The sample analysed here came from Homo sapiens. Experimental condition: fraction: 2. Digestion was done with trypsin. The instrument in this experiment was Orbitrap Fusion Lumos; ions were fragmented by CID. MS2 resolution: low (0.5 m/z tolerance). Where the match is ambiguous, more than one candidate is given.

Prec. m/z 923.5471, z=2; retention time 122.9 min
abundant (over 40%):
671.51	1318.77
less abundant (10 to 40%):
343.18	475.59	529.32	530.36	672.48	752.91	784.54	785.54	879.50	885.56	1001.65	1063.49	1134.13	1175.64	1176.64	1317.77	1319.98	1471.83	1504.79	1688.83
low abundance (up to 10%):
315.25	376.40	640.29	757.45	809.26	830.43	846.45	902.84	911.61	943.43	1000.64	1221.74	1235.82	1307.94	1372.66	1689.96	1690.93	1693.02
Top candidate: [+229.1629]-IWPGYSELPVVK[+229.1629] (firm)
Precursor mass error: -0.5 ppm
Intensity explained: 39%
Cleavages seen: 6 of 11
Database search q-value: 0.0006
Source protein: Cyclin-dependent kinase 11A (CDK11A, Q9UQ88)
Protein positions: 649-660
Protein's organism: Homo sapiens
Annotated peaks: 315.25 [a1+], 343.18 [b1+], 376.40 [y1+], 529.32 [b2+], 530.36 [b2+ M+1], 671.51 [y4+], 672.48 [y4+ M+1], 752.91 [y11++], 784.54 [y5+], 846.45 [b5+], 1000.64 [y7+], 1175.64 [b8+], 1317.77 [y10+]